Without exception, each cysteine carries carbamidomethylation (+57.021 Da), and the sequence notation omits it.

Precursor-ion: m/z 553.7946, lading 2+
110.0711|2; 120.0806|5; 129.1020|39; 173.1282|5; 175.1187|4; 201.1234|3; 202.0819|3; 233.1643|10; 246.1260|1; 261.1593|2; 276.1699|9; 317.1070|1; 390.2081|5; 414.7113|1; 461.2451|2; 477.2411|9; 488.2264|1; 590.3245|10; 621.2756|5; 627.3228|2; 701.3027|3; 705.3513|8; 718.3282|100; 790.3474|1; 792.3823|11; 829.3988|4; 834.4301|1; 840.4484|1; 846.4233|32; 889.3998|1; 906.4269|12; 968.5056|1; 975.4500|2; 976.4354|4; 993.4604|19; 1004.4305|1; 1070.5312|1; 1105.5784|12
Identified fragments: 175.1187: y1 +R, 390.2081: y3 +SQ, 461.2451: y4 +A, 621.2756: y5 +C, 718.3282: y6 +P, 846.4233: y7 +K, 261.1593: b2 +LF, 701.3027: y6-NH3, 829.3988: y7-NH3, 414.7113: y7-H2O 2+, 233.1643: a2, 276.1699: internal-FK, 120.0806: F immonium
Potential peptides:
1) LFKPCASQR | 99%
Modifications: only the fixed ones
Chemical formula: C48H79N15O13S
Monoisotopic mass: 1105.5702 Da
Share of listed intensity explained: 54%
Measured neutral mass: 1105.575 Da
Stretches of unproven order: L1-F2, S7-Q8

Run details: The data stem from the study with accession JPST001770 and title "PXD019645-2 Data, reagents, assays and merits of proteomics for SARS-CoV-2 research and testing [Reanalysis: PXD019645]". Cleaved with trypsin. The mass spectrometer was Orbitrap Fusion Lumos.